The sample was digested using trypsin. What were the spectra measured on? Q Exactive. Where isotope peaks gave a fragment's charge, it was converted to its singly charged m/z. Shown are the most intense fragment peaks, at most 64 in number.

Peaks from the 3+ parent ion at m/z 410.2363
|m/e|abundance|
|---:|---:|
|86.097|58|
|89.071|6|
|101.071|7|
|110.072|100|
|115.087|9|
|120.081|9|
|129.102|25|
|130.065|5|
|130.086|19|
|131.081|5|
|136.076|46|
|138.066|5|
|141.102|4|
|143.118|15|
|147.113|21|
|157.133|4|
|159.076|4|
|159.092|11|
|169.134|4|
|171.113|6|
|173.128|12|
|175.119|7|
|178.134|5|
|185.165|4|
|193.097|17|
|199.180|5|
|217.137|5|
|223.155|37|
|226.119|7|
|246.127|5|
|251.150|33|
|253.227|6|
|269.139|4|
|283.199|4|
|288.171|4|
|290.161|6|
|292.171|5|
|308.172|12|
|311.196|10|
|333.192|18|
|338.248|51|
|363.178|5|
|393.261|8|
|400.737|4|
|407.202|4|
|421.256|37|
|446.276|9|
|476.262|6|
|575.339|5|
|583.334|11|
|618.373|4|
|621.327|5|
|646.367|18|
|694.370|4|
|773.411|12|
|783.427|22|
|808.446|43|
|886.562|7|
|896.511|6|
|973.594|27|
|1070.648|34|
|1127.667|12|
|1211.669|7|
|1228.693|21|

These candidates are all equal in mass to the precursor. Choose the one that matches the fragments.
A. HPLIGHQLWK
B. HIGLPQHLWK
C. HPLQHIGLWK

The answer is HIGLPQHLWK, option B.

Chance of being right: 0.99
Assigned peaks: 147.11 (y1), 333.19 (y2), 446.28 (y3), 583.33 (y4), 292.17 (y4(2+)), 808.45 (y6), 251.15 (b2), 308.17 (b3), 421.26 (b4), 646.37 (b6), 783.43 (b7), 896.51 (b8), 129.10 (y1-18), 130.09 (y1-17), 694.37 (y5-17), 290.16 (b3-18), 223.16 (a2), 393.26 (a4), 618.37 (a6), 1228.69 (p), 143.12 (int IG-28), 171.11 (int IG), 226.12 (int PQ), 363.18 (int PQH), 476.26 (int LPQH), 86.10 (imm L/I), 101.07 (imm Q), 110.07 (imm H), 159.09 (imm W)